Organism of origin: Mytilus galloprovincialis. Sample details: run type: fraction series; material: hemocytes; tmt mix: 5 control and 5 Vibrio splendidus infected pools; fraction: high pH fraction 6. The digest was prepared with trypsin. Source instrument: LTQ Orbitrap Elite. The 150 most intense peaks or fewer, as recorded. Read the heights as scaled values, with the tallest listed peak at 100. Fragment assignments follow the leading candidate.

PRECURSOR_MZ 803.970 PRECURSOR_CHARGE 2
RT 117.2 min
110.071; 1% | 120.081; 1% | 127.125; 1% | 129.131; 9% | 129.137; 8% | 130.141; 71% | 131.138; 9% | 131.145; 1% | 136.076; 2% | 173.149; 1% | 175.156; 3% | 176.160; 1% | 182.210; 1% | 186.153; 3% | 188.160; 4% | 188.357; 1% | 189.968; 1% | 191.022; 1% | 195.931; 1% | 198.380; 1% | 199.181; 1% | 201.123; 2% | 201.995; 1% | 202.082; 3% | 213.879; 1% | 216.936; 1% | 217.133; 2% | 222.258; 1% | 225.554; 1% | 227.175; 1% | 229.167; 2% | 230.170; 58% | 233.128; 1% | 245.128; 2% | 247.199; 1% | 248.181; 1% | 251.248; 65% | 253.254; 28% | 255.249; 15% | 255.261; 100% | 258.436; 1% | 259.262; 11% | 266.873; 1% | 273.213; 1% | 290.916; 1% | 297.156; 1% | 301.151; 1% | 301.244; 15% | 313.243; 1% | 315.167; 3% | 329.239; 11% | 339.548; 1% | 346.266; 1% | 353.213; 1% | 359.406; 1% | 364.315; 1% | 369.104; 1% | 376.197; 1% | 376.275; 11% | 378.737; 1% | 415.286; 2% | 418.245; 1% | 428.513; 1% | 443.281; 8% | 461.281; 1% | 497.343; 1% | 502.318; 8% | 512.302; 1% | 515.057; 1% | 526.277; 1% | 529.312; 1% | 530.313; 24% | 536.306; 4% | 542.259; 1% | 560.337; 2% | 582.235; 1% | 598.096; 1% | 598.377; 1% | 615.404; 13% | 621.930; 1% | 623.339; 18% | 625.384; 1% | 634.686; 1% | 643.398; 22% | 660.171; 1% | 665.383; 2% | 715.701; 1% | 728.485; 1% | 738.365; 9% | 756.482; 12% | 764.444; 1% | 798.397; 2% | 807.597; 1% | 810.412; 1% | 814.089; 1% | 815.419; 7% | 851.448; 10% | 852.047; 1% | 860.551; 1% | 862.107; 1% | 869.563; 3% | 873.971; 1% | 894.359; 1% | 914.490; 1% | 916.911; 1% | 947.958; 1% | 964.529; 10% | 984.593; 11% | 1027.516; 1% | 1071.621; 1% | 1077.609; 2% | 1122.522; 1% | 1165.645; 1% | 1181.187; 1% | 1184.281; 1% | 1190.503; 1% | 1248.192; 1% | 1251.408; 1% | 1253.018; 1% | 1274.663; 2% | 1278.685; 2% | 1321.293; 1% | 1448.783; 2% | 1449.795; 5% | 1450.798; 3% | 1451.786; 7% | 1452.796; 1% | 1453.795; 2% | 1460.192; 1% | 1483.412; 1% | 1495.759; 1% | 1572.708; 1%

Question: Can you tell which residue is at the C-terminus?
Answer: Lysine (K).

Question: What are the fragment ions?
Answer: 376.275 [y1 +K[+229.1629]]; 536.306 [y2 +C[+57.0215]]; 623.339 [y3 +S]; 738.365 [y4 +D]; 851.448 [y5 +L]; 964.529 [y6 +I]; 1077.609 [y7 +I]; 1278.685 [y9 +NS]; 329.239 [b1 +[+229.1629]-V]; 443.281 [b2 +N]; 530.313 [b3 +S]; 643.398 [b4 +I]; 756.482 [b5 +I]; 869.563 [b6 +L]; 984.593 [b7 +D]; 1071.621 [b8 +S]; 512.302 [b3-H2O]; 625.384 [b4-H2O]; 301.244 [a1]; 415.286 [a2]; 502.318 [a3]; 615.404 [a4]; 728.485 [a5]; 297.156 [int. NSI-H2O]; 315.167 [int. NSI]; 230.170 [tag ion]; 127.125 [reporter ion]; 129.131 [reporter ion]; 129.137 [reporter ion]; 130.141 [reporter ion]; 131.138 [reporter ion]; 131.145 [reporter ion]

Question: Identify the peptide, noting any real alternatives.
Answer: [+229.1629]-VNSIILDSC[+57.0215]K[+229.1629] (high)

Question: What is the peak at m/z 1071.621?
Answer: You are looking at b8 at m/z 1071.621, which corresponds to the first 8 residues (VNSIILDS), charge 1+.

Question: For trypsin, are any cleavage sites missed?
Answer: Missed cleavages: none.

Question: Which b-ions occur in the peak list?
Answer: b1, b2, b3, b4, b5, b6, b7 and b8.

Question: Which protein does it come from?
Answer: Adenylyl cyclase-associated protein (MGAL_10B040903, A0A8B6D2D4), residues 281 to 290.